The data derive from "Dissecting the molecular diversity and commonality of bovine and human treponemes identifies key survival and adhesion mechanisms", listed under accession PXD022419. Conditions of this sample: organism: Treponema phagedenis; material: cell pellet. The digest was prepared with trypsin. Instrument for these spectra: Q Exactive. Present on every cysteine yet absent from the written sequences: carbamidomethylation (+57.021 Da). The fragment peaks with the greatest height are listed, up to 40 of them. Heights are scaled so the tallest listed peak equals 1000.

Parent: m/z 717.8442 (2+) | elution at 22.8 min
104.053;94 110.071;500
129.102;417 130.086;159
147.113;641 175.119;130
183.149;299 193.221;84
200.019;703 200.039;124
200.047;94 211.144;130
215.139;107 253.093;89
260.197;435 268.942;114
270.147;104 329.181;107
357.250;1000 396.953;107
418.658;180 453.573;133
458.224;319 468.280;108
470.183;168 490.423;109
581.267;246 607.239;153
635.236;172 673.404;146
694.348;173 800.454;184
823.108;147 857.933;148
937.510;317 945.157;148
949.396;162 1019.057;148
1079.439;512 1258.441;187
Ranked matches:
1) MNDHHSNLEPLK, 0.99
Mods: none | Chemical formula: C60H95N19O20S | Mass error: +1.2 ppm | Intensity explained: 54% | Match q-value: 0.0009 | Precursor neutral mass: 1433.674 Da | Order not shown by the fragments: M1-H4, S6-N7
Peaks accounted for: y1 (147.113), y2 (260.197), y3 (357.250), y7 (800.454), y8 (937.510), b5 (635.236), b7^2+ (418.658), b8 (949.396), y1-H2O (129.102), y1-NH3 (130.086), y4-H2O (468.280), a5 (607.239), internal PL-CO (183.149), internal PL (211.144), internal DH (253.093), imm M (104.053), imm H (110.071)